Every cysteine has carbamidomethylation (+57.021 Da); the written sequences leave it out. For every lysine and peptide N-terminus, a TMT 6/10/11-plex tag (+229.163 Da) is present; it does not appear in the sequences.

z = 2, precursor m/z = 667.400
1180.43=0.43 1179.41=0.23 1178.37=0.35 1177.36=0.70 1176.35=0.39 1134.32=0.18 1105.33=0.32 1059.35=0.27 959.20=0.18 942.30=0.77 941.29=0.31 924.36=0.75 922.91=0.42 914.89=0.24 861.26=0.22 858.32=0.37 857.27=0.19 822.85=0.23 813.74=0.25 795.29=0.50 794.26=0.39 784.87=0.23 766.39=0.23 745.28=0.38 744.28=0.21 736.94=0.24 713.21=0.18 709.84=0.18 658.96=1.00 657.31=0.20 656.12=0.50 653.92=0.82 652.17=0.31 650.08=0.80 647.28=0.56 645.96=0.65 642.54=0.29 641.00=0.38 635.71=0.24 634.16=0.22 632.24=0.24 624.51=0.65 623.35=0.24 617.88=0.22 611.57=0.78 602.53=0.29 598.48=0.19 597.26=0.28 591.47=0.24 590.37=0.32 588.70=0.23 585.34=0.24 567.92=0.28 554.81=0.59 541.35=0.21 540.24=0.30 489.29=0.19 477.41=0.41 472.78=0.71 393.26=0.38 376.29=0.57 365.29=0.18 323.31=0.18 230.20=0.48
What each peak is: y1 at 376.29, y2 at 477.41, y3 at 590.37, y5 at 794.26, y6 at 941.29, b1 at 393.26, b2 at 540.24, b3 at 597.26, b4 at 744.28, a1 at 365.29
Peptide: YFGFITK (99%)
Modified residues: only the fixed ones; Molecular formula: C61[13C]8H102N10[15N]2O14; Calculated mass: 1332.7848 Da; Intensity explained: 14%; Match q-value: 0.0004; Precursor neutral mass: 1332.785 Da; Order taken from the database: none

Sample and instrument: Sampled organism(s): Homo sapiens. enzyme=trypsin. Mass spectrometer: Orbitrap Fusion. Fragmentation method: CID. MS2 resolution: low (0.5 m/z tolerance).